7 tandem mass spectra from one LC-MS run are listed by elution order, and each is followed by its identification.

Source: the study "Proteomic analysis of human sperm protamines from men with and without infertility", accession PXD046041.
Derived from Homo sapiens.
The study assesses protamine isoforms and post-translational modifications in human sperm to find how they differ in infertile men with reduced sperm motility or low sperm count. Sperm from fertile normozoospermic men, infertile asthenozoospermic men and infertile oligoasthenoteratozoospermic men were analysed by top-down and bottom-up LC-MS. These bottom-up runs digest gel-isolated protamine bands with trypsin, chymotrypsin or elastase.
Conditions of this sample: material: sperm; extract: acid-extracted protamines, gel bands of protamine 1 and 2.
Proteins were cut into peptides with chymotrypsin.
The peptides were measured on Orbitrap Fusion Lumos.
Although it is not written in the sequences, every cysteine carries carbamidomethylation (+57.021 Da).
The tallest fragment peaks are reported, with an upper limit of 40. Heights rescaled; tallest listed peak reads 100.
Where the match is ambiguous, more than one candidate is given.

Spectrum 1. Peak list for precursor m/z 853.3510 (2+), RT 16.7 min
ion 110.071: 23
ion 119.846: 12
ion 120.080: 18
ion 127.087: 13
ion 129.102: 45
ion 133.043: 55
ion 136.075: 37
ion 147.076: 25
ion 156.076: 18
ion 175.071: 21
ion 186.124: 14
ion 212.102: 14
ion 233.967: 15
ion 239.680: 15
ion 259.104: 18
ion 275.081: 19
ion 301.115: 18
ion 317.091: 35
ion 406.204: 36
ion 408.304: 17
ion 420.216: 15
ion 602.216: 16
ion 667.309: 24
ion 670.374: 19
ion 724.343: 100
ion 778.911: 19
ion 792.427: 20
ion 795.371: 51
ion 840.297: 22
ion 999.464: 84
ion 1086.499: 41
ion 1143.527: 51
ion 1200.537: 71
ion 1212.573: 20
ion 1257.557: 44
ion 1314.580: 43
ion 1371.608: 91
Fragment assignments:
120.080  imm F
133.043  imm C(cam)
147.076  a2
175.071  b2
259.104  internal-GGGS
275.081  internal-CGG
317.091  b3-H2O
406.204  y4
667.309  y7
724.343  y8
795.371  y9
999.464  y11
1086.499  y12
1143.527  y13
1200.537  y14
1257.557  y15
1314.580  y16
1371.608  y17
Proposed peptide: SSCGGGGGSFGAGGGFGSRS
ID confidence: 98%
Bonds covered: 12 of 19
Protein's organism: Homo sapiens
Residues the ladder does not order: F10-G11, G14-F16, G17-S20

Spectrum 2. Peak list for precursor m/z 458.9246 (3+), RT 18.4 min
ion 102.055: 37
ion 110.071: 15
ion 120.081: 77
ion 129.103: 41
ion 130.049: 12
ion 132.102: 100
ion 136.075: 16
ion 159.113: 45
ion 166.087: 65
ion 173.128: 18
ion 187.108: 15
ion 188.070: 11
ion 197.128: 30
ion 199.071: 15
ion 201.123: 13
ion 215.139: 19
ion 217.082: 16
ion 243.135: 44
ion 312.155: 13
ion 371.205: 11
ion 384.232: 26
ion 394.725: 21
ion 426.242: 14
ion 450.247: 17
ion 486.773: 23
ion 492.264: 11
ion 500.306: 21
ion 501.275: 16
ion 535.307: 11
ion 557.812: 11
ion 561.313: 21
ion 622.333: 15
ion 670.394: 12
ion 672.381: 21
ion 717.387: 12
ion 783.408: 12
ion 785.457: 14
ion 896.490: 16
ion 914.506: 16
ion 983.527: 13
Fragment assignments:
102.055  imm E
132.102  y1
159.113  a2
187.108  b2
243.135  y2-H2O
384.232  b7-H2O++
557.812  b10++
622.333  b11++
672.381  b6
785.457  b7
896.490  b8-H2O
914.506  b8
Proposed peptide: SVRNSKIEISEL
ID confidence: 98%
Bonds covered: 6 of 11
Protein's organism: Homo sapiens
Residues the ladder does not order: S1-V2, R3-K6, I9-S10

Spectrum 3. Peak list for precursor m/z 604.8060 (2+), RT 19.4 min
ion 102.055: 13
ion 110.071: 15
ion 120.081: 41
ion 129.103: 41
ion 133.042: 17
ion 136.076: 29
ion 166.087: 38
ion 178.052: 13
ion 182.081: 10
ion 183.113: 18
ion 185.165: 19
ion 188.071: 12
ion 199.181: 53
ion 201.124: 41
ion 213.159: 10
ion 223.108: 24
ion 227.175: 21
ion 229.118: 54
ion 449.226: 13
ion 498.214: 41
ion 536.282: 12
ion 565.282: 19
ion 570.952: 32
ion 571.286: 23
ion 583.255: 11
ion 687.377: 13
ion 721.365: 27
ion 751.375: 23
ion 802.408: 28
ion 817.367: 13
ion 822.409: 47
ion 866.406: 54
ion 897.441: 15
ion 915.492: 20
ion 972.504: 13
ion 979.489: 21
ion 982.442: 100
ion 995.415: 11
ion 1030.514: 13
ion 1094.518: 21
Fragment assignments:
201.124  a2
229.118  b2
536.282  y4
687.377  y6-CH4SO
751.375  y6
802.408  y7-CH4SO
866.406  y7
915.492  y8-CH4SO
979.489  y8
1030.514  y9-CH4SO
1094.518  y9
Proposed peptide: LDIDNTRM[+15.9949]TL isolated at M+1
ID confidence: 99%
Bonds covered: 5 of 9
Protein's organism: Homo sapiens
Residues the ladder does not order: N5-T6, R7-L10

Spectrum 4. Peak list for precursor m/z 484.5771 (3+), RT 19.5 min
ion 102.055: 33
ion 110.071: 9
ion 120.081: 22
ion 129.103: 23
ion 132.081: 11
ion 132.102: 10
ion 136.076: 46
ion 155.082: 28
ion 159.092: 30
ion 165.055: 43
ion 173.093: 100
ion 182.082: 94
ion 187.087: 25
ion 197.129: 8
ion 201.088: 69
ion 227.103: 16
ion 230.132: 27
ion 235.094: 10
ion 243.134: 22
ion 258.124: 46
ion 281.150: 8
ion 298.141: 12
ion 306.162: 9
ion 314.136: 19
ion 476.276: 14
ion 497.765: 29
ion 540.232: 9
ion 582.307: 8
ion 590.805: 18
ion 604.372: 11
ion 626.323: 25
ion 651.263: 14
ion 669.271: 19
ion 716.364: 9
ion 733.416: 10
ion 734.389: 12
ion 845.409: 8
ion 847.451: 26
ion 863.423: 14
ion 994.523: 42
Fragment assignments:
102.055  imm E
120.081  imm F
132.102  y1
159.092  imm W
173.093  a2
201.088  b2
243.134  y2-H2O
258.124  internal-AW
476.276  y4
497.765  y8++
590.805  y9++
604.372  y5
626.323  y10++
733.416  y6
847.451  y7
994.523  y8
Proposed peptide: AEAWFNEKSKEL
ID confidence: 99%
Bonds covered: 8 of 11
Protein's organism: Homo sapiens
Residues the ladder does not order: A1-E2, S9-E11

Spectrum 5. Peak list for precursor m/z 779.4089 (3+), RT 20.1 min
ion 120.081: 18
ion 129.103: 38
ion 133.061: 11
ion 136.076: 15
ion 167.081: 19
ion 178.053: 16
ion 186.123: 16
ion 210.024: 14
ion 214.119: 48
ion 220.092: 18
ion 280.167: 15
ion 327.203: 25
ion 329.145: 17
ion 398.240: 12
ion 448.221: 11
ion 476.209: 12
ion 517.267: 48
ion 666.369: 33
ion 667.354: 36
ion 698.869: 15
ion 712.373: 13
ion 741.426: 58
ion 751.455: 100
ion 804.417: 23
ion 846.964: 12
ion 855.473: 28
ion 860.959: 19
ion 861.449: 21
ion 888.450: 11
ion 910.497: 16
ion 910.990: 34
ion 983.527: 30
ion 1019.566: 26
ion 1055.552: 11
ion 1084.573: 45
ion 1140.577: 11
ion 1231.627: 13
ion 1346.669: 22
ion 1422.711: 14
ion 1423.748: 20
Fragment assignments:
133.061  y1
186.123  a2
214.119  b2
220.092  y2
327.203  b3
398.240  b4
517.267  y5
698.869  b14++
712.373  y13-H2O++
751.455  b8
804.417  b16++
860.959  b17++
910.497  b18++
1055.552  y10
1423.748  y13-H2O
Proposed peptide: NVLAPKGASGTREDPNLVPSISN
ID confidence: 99%
Bonds covered: 11 of 22
Protein's organism: Homo sapiens
Residues the ladder does not order: N1-V2, P5-A8, S9-E13, P15-N16, P19-I21

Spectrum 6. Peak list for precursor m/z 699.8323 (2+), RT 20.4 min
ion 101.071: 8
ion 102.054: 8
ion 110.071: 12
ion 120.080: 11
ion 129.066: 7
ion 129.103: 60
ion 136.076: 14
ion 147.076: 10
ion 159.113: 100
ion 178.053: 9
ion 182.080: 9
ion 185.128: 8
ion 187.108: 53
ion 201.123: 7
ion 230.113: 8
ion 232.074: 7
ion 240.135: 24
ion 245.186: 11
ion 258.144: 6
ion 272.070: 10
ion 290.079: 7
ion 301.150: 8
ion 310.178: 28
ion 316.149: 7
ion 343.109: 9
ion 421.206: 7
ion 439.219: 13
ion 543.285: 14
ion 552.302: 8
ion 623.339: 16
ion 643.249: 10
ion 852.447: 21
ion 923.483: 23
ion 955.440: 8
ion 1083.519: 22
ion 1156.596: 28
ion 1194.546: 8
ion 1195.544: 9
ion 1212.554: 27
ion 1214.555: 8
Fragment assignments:
101.071  imm Q
102.054  imm E
136.076  imm Y
159.113  a2
182.080  y1
185.128  internal-AL
187.108  b2
230.113  internal-TQ
232.074  internal-CA
240.135  internal-EK-H2O
258.144  internal-EK
272.070  internal-EC-H2O
290.079  internal-EC
301.150  internal-ATQ
310.178  y2
316.149  b3
421.206  y3-H2O
439.219  y3
552.302  y4
623.339  y5
852.447  y7
923.483  y8
1083.519  y9
1194.546  y10-H2O
1195.544  y10-H2O 13C
1212.554  y10
Proposed peptide: SVECATQALEKY
ID confidence: 99%
Bonds covered: 9 of 11
Protein's organism: Homo sapiens
Residues the ladder does not order: S1-V2, T6-Q7

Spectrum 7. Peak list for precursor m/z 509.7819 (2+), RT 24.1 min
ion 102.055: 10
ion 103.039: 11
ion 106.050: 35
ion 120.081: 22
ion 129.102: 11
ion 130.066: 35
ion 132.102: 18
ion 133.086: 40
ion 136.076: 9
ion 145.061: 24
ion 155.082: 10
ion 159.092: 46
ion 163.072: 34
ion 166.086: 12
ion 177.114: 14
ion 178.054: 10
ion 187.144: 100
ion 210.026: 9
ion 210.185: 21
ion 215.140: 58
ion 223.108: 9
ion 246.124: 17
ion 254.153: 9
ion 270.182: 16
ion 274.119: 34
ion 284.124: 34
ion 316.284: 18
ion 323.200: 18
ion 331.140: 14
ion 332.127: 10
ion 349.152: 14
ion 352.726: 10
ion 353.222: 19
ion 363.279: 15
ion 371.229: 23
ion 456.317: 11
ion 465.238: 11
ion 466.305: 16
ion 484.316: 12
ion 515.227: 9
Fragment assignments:
106.050  y1
145.061  y2-H2O
159.092  imm W
163.072  y2
187.144  a2
215.140  b2
246.124  internal-SW-CO
270.182  internal-LVG
274.119  internal-SW
331.140  y3-H2O
349.152  y3
353.222  b4-H2O
371.229  b4
456.317  a5
466.305  b5-H2O
484.316  b5
Proposed peptide: TLVGIVSWGS
ID confidence: 99%
Bonds covered: 6 of 9
Residues the ladder does not order: T1-L2, V3-G4, V6-S7